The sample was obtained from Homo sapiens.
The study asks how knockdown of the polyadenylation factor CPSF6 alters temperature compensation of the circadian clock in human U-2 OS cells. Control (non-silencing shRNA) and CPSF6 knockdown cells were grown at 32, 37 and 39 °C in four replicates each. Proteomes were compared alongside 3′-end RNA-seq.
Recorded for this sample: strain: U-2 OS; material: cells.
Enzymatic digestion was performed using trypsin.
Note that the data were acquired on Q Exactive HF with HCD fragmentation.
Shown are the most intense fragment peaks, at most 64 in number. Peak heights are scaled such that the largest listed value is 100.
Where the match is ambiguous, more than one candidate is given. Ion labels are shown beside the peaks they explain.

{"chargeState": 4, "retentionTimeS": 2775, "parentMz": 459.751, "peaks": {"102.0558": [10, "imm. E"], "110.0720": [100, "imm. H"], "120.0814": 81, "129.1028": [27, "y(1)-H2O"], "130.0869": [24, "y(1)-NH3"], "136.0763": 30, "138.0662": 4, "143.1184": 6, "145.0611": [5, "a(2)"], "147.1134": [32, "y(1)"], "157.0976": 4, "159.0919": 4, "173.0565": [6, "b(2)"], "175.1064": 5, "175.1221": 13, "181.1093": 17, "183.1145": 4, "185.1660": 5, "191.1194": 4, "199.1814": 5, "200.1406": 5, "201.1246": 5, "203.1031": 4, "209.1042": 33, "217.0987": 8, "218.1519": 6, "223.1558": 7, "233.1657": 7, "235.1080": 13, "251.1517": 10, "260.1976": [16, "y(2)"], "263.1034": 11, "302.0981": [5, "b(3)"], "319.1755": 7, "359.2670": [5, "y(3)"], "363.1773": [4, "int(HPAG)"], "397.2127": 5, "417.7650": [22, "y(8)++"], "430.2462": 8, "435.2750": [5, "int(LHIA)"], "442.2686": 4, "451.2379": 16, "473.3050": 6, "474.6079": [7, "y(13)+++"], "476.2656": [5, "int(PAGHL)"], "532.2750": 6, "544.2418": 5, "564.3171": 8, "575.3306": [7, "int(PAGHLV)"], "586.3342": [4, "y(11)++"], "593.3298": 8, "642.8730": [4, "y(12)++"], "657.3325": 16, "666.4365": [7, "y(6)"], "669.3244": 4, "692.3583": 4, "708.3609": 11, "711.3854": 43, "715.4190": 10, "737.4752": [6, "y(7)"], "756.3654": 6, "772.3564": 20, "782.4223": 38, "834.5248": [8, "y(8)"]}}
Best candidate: DGELHIAEHPAGHLVLK
Est. probability: 99%
PTMs: none
Calculated monoisotopic mass: 1834.9690 Da
Explained intensity: 37%
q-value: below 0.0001
Organism: Homo sapiens
Precursor neutral mass: 1834.975 Da
Stretches of unproven order: D1-G2, A7-H9, G12-L14